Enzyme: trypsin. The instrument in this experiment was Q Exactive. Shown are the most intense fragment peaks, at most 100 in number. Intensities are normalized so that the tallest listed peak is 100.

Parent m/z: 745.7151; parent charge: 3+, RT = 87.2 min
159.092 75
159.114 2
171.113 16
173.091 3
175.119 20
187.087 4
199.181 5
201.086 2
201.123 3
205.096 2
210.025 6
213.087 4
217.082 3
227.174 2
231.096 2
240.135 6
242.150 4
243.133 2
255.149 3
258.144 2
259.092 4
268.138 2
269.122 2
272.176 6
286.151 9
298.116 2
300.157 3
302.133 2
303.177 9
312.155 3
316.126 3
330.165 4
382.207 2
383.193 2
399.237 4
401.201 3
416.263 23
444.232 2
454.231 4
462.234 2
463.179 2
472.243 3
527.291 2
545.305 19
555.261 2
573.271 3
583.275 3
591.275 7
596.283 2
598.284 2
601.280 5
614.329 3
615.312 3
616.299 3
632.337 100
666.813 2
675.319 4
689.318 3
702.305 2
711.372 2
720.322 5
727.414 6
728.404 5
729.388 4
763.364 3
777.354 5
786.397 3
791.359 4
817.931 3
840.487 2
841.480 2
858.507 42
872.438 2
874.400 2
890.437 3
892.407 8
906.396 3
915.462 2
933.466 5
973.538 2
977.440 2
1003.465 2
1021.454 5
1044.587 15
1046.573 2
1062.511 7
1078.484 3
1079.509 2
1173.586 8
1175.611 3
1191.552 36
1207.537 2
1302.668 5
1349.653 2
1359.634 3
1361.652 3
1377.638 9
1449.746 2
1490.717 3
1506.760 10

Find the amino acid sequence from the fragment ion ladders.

Converting the precursor at m/z 745.7151 (3+) to neutral mass gives 2234.123 Da.

We read the y series from the C-terminus, starting from water plus a proton (19.018):
y1 175.119: +156.101 = R
y2 303.177: +128.058 = Q
y3 416.263: +113.086 = L/I
y4 545.305: +129.042 = E
y5 632.337: +87.032 = S
y7 858.507: +226.170 = a gap consistent with L/I + L/I
y8 1044.587: +186.080 = W
y10 1302.668: +258.081 = a gap consistent with E + E
y11 1449.746: +147.078 = F
y12 1506.760: +57.014 = G
Delta (MH+ - last y): 728.37 = a gap (residues unknown)

b ladder, read from the N-terminal end, beginning with a proton (1.007):
b2 171.113: +170.106 = a gap, perhaps A + V, or G + L/I
b3 300.157: +129.044 = E
b4 401.201: +101.044 = T
b5 472.243: +71.042 = A
b6 601.280: +129.037 = E
b8 786.397: +185.117 = a gap, perhaps G + K
b9 933.466: +147.069 = F
b10 1062.511: +129.045 = E
b11 1191.552: +129.041 = E
b12 1377.638: +186.086 = W
b13 1490.717: +113.079 = L/I

Between the cleavages of b 601.280 and y 1506.760, by the precursor mass: 128.10 = K
Between the cleavages of b 1490.717 and y 632.337, by the precursor mass: 113.08 = L/I

What the steps support is {170.106}ETAEKGFEEWLLSELQR; they leave the rest open. L = Leu or Ile.

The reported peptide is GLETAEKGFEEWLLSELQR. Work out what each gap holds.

GL weighs 170.106, for the gap of 170.106.
Calculated mass 2234.122 Da; observed 2234.123 Da.

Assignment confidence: 0.99
Fragment annotation: immonium W at 159.092, b2 at 171.113, int TA at 173.091, y1 at 175.119, int LL-CO at 199.181, int AE at 201.086, int LS at 201.123, int GF at 205.096, int ET-H2O at 213.087, int SE at 217.082, int LL at 227.174, int ET at 231.096, int EK-H2O at 240.135, int LQ at 242.150, int LE at 243.133, int EK at 258.144, int EE at 259.092, y2-NH3 at 286.151, b3 at 300.157, int ETA at 302.133, y2 at 303.177, int LSE-H2O at 312.155, int LSE at 330.165, b4-H2O at 383.193, y3-NH3 at 399.237, b4 at 401.201, y3 at 416.263, b5-H2O at 454.231, int EKGF at 462.234, int GFEE at 463.179, b5 at 472.243, y4-H2O at 527.291, y4 at 545.305, b6-H2O at 583.275, b11²⁺ at 596.283, b6 at 601.280, y5-H2O at 614.329, y5-NH3 at 615.312, y5 at 632.337, b12²⁺ at 689.318, b7-H2O at 711.372, y6-H2O at 727.414, b8 at 786.397, y13²⁺ at 817.931, y7-H2O at 840.487, y7-NH3 at 841.480, y7 at 858.507, b9-H2O at 915.462, b9 at 933.466, y8 at 1044.587, b10 at 1062.511, b11 at 1191.552, y10 at 1302.668, b12-H2O at 1359.634, b12 at 1377.638, y11 at 1449.746, b13 at 1490.717, y12 at 1506.760